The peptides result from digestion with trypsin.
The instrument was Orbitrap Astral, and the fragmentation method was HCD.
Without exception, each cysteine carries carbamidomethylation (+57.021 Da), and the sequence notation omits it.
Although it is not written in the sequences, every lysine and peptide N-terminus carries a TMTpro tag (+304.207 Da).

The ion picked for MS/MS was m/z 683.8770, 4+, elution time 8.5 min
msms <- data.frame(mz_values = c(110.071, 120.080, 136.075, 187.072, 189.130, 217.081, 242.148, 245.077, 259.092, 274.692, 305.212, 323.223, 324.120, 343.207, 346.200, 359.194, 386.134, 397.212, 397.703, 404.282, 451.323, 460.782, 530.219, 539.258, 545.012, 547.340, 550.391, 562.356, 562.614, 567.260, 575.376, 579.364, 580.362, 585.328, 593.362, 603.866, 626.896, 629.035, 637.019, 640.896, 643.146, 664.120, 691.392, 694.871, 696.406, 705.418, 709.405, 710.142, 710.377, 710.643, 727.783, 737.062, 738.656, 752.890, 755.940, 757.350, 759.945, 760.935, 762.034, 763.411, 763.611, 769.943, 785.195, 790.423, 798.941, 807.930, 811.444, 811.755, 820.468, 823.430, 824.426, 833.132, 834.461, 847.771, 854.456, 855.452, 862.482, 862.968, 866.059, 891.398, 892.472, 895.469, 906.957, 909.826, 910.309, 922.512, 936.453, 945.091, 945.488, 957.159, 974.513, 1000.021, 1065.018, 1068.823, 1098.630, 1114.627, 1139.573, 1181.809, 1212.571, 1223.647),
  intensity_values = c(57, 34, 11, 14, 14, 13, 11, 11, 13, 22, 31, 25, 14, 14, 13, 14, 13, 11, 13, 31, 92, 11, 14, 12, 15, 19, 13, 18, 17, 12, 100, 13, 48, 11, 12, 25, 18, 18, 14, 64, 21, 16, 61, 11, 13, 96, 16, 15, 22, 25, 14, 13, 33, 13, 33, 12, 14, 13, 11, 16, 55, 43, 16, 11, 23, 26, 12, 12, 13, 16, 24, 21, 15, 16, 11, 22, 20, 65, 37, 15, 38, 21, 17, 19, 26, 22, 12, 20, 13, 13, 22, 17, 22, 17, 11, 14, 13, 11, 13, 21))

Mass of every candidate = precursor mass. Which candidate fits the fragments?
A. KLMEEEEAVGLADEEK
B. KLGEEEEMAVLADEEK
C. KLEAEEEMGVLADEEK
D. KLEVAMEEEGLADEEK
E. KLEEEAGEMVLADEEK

Option D.

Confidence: confident, 99%
Peak assignments: b5++ (575.376) | b7++ (705.418) | y1+ (451.323) | b10++ (862.968) | b6++ (640.896) | y3-H2O+ (691.392) | y2+ (580.362) | b8++ (769.943) | tag ion (305.212) | y4+ (824.426) | y5+ (895.469) | y2-H2O+ (562.356) | y3+ (709.405) | b9++ (834.461) | b7-H2O++ (696.406) | y3-H2O++ (346.200) | b8-H2O++ (760.935) | b10-NH3++ (854.456) | GLA internal (242.148)